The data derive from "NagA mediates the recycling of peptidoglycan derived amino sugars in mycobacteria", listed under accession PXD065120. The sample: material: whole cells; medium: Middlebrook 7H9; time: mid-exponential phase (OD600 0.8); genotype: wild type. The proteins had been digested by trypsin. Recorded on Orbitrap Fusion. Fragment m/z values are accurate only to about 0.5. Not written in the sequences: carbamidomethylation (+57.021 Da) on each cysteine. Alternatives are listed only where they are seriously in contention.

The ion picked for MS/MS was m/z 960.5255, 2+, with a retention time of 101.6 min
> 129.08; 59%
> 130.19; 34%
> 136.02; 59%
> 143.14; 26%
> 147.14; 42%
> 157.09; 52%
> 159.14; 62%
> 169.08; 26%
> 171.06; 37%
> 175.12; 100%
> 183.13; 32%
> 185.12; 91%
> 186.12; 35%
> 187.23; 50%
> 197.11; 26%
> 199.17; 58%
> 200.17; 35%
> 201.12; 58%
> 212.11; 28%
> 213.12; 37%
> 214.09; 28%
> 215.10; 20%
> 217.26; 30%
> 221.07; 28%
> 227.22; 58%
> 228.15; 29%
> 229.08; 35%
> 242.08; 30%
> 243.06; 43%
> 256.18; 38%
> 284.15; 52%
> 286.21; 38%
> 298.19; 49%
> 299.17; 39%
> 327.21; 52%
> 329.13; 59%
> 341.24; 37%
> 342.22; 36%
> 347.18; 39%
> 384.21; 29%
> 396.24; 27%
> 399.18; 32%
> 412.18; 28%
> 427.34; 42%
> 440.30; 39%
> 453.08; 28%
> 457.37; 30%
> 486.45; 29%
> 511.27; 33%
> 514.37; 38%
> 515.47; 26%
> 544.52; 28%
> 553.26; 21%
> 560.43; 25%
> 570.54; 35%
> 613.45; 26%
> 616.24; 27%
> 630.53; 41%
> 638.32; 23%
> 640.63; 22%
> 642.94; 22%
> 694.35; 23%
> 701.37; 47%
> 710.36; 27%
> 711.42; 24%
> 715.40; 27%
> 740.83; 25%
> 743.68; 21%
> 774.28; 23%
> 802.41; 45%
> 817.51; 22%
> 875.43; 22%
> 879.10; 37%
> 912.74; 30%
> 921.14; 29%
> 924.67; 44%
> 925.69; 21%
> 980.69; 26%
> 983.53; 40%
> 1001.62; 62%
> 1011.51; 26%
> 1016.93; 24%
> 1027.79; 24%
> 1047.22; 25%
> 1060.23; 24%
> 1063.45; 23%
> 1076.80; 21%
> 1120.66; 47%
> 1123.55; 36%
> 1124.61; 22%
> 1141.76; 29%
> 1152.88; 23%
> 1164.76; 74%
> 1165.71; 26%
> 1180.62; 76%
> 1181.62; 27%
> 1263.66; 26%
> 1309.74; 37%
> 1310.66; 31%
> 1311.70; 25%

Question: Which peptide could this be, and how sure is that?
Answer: LLVDTDVYAQTAAVLATR (very high, 99%)

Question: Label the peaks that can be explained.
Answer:
  175.12 y1
  1164.76 y11
  1001.62 y10
  136.02 immonium Y
  199.17 a2
  227.22 b2
  157.09 y1-H2O
  298.19 a3
  701.37 y7
  802.41 y8
  630.53 y6
  347.18 y3
  613.45 y6-NH3
  1263.66 y12
  1165.71 y11+i